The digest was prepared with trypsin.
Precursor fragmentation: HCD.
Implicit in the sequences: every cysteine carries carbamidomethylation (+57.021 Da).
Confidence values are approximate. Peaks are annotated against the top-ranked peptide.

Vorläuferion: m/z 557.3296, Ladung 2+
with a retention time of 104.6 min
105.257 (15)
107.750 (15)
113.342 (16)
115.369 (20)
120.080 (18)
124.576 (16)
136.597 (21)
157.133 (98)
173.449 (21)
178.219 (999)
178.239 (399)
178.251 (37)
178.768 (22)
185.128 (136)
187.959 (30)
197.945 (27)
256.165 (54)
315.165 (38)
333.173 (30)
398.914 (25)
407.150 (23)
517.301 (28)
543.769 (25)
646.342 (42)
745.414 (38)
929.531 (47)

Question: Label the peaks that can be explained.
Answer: a2 = 157.133, b2 = 185.128, b3 = 256.165, y3-18 = 315.165, y3 = 333.173, y5 = 517.301, y6 = 646.342, y7 = 745.414, y9 = 929.531

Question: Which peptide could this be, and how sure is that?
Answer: ALALVEALEGK
Est. probability: 0.99

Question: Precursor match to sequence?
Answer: m/z (calc) = 557.3293; error = +0.5 ppm.

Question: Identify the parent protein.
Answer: E3 UFM1-protein ligase 1 homolog (At3g46220, Q9LX73), residues 643 to 653; it is shared, with other genes numbering 3.

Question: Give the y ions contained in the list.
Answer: y3, y5, y6, y7 and y9.

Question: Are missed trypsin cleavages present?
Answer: None were missed.